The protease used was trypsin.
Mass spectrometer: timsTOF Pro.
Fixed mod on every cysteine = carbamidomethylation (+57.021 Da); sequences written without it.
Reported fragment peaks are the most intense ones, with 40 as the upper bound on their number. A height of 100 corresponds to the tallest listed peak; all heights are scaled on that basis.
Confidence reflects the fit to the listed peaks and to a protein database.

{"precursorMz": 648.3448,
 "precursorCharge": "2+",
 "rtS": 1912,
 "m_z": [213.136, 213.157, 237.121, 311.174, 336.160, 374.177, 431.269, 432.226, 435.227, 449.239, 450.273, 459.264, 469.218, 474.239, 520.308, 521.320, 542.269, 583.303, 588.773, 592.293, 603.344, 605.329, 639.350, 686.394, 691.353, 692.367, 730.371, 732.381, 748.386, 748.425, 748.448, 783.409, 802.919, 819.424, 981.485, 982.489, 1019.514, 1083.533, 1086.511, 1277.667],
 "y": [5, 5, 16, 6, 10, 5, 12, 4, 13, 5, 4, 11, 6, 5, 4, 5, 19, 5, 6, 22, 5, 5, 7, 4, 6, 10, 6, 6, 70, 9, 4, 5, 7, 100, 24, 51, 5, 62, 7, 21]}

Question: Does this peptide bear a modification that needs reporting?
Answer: The answer is no.

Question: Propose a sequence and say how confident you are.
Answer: LVTYAGVTTENK
Confidence: almost certain
Alternatives: nothing close

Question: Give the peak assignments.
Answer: 213.157 is b2, 435.227 is VTYA internal, 459.264 is b4-H2O, 542.269 is y10(2+), 592.293 is y5, 605.329 is b6, 639.350 is parent-H2O(2+), 686.394 is b7-H2O, 691.353 is y6, 730.371 is y7-H2O, 748.386 is y7, 819.424 is y8, 982.489 is y9, 1083.533 is y10

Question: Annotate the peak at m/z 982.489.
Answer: At m/z 982.489: y9, corresponding to the last 9 residues (YAGVTTENK), charge 1+.